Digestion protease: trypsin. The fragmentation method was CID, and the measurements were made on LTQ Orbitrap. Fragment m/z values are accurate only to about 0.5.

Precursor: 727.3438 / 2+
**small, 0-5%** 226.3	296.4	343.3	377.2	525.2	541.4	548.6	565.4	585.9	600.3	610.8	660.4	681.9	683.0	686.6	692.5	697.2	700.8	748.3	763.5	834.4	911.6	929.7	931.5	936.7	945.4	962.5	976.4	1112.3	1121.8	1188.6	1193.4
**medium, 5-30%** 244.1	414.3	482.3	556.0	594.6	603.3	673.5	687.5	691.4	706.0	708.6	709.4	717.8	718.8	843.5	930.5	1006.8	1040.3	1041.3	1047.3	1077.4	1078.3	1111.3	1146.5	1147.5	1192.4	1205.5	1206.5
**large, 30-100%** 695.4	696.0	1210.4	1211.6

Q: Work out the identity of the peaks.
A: 244.1 is y2, 930.5 is y8, 1077.4 is y9, 1205.5 is y10, 603.3 is y10^2, 377.2 is b3, 748.3 is b6, 1040.3 is b8, 1111.3 is b9, 1210.4 is b10, 525.2 is y5-18, 1192.4 is b10-18, 931.5 is y8 isotope, 1041.3 is b8 isotope, 1078.3 is y9 isotope, 1112.3 is b9 isotope, 1206.5 is y10 isotope, 1211.6 is b10 isotope

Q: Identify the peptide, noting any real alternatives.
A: {"TM(+15.99)QFSHYEAVPK": "99%"}

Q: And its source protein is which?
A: Elongation factor G (fusA_2, A0A1F2PEN7, Acetobacterium wieringae), residues 668 to 679.

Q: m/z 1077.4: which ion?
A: Ion: y9. m/z: 1077.4. Corresponds to the last 9 residues (FSHYEAVPK), charge 1+.